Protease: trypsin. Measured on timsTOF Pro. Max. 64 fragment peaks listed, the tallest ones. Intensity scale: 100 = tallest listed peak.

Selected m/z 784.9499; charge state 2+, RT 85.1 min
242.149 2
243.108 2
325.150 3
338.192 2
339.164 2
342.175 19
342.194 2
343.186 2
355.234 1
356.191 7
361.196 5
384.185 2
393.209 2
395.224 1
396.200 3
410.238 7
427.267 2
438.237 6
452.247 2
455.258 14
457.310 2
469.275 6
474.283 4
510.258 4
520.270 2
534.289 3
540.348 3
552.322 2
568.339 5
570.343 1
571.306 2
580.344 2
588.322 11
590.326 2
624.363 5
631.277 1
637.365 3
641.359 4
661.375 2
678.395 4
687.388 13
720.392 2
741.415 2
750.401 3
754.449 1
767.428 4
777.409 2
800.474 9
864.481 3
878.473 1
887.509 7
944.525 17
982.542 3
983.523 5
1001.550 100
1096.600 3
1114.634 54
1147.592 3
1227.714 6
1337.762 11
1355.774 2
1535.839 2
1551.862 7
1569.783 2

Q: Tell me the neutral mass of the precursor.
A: From (m/z − 1.00728) × 2 we get 1567.885 Da.

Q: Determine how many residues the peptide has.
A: Residue count: 14.

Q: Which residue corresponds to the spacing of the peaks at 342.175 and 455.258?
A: The peaks are 113.083 apart, matching leucine or isoleucine (L/I) with residue mass 113.084.

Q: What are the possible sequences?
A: {"VNQLLGGSLVNLWR": "99%"}

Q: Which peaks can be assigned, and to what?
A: 361.196 [y2], 474.283 [y3], 588.322 [y4], 687.388 [y5], 800.474 [y6], 887.509 [y7], 944.525 [y8], 1001.550 [y9], 1114.634 [y10], 1227.714 [y11], 1355.774 [y12], 678.395 [y12++], 342.175 [b3], 455.258 [b4], 568.339 [b5], 343.186 [y2-H2O], 1337.762 [y12-H2O], 325.150 [b3-NH3], 438.237 [b4-NH3], 864.481 [b9-H2O], 427.267 [a4], 540.348 [a5], 242.149 [int QL], 243.108 [int NQ], 355.234 [int QLL], 356.191 [int NQL], 469.275 [int NQLL]

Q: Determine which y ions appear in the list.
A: y2, y3, y4, y5, y6, y7, y8, y9, y10, y11 and y12.

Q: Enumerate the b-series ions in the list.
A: b3, b4 and b5.